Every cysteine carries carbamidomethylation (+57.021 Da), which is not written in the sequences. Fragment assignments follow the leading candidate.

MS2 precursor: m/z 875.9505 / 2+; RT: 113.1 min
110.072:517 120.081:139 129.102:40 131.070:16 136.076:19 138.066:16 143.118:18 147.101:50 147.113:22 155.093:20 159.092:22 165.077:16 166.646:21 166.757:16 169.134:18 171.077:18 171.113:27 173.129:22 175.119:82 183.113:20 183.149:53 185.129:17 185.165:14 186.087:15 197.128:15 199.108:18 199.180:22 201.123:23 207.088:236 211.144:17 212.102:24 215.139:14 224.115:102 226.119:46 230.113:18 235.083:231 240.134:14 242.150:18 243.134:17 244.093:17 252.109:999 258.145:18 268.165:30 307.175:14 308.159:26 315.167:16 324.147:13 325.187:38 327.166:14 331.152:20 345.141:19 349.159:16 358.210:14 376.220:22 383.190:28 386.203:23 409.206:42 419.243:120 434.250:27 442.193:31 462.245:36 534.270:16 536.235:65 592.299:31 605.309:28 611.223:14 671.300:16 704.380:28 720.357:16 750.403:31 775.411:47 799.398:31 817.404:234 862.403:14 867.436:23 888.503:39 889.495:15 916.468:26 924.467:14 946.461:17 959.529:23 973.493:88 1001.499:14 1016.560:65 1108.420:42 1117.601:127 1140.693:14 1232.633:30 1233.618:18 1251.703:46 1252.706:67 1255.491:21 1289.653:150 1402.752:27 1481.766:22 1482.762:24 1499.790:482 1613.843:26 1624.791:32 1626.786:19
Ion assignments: [(175.119, "y1 +R"), (419.243, "y3 +ML"), (534.270, "y4 +D"), (605.309, "y5 +A"), (704.380, "y6 +V"), (775.411, "y7 +A"), (888.503, "y8 +L"), (959.529, "y9 +A"), (1016.560, "y10 +G"), (1117.601, "y11 +T"), (1232.633, "y12 +D"), (1289.653, "y13 +G"), (1402.752, "y14 +I"), (1499.790, "y15 +P"), (750.403, "y15++"), (1613.843, "y16 +N"), (252.109, "b2 +HN"), (349.159, "b3 +P"), (462.245, "b4 +I"), (1481.766, "y15-H2O"), (1482.762, "y15-NH3"), (235.083, "b2-NH3"), (331.152, "b3-H2O"), (224.115, "a2"), (434.250, "a4"), (867.436, "precursor-NH3++"), (143.118, "int IG-CO"), (171.113, "int IG"), (183.149, "int PI-CO"), (185.129, "int AL"), (211.144, "int PI"), (212.102, "int NP"), (230.113, "int TGA"), (242.150, "int GAL"), (268.165, "int PIG"), (325.187, "int NPI"), (345.141, "int DTGA"), (383.190, "int PIGD"), (110.072, "immonium H")]
Candidate: HNPIGDTGALAVADMLR
Confidence: very strong, 99%
Mods: none; Calculated monoisotopic mass: 1749.8832 Da; Share of listed intensity explained: 64%; Bond coverage: 15 of 16; Source protein: Flagellar associated protein (CHLRE_09g397993v5, A0A2K3DES5); Taxon: Chlamydomonas reinhardtii; Stretches of unproven order: M15-L16

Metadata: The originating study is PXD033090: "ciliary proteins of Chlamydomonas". Species of origin: Chlamydomonas reinhardtii. Experimental condition: strain: 21gr (CC-1690, mt+); genotype: wild type; material: cilia. Protease used: trypsin. MS2 spectra: HCD, acquired on Q Exactive HF.